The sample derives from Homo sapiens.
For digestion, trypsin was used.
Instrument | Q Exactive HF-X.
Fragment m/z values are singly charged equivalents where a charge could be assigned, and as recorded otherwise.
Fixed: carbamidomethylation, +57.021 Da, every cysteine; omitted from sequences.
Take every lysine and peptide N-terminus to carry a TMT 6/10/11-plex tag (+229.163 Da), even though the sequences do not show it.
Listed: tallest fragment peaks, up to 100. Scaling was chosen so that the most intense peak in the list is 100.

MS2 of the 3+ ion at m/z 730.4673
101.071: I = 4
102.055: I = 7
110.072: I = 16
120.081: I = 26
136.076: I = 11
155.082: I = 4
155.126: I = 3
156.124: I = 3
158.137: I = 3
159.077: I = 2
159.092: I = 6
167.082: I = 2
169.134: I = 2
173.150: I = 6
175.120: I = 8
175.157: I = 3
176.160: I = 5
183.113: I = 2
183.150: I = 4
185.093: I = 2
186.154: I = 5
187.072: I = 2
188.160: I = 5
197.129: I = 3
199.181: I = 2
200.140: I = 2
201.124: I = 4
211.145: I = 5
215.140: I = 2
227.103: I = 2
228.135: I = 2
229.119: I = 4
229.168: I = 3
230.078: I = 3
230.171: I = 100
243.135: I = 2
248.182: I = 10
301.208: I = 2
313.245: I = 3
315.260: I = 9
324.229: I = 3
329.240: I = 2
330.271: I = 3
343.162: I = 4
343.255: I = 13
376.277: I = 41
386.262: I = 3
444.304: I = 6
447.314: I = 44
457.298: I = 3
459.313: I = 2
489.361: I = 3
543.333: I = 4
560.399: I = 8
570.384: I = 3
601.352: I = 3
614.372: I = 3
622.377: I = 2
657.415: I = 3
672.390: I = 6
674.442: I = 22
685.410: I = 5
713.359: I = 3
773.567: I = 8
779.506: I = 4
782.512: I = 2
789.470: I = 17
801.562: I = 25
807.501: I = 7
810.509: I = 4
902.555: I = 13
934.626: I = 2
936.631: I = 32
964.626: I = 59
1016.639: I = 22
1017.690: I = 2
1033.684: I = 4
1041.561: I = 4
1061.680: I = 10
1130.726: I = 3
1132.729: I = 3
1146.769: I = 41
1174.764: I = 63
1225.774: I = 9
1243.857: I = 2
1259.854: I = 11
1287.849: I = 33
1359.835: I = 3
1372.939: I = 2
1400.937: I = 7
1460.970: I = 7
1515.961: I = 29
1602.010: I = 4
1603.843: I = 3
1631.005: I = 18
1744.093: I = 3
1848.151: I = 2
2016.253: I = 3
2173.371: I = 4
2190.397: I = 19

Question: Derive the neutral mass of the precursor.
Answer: Subtract 1.00728 from the m/z and multiply the result by 3: 2188.380 Da.

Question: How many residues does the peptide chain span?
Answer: 13 amino acid residues.

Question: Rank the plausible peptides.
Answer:
  LTKYPLLLDNIAK (99%)

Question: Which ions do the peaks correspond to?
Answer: [(230.17, "tag ion"), (1174.76, "b6"), (964.63, "b4"), (447.31, "y2"), (376.28, "y1"), (1146.77, "a6"), (1287.85, "b7"), (936.63, "a4"), (1515.96, "b9"), (801.56, "b3"), (674.44, "y4"), (789.47, "y5"), (343.26, "b1"), (902.56, "y6"), (136.08, "imm Y"), (1259.85, "a7"), (1061.68, "b5"), (1225.77, "y9"), (315.26, "a1"), (560.40, "y3"), (773.57, "a3"), (1400.94, "b8"), (444.30, "b2"), (211.15, "internal-PL"), (183.15, "internal-PL-CO"), (229.12, "internal-LD"), (1033.68, "a5"), (343.16, "internal-LDN"), (201.12, "internal-LD-CO"), (324.23, "internal-PLL"), (657.42, "y4-NH3"), (230.08, "internal-DN"), (459.31, "internal-TK"), (200.14, "internal-NI-CO"), (1372.94, "a8"), (228.14, "internal-NI"), (622.38, "internal-TKY")]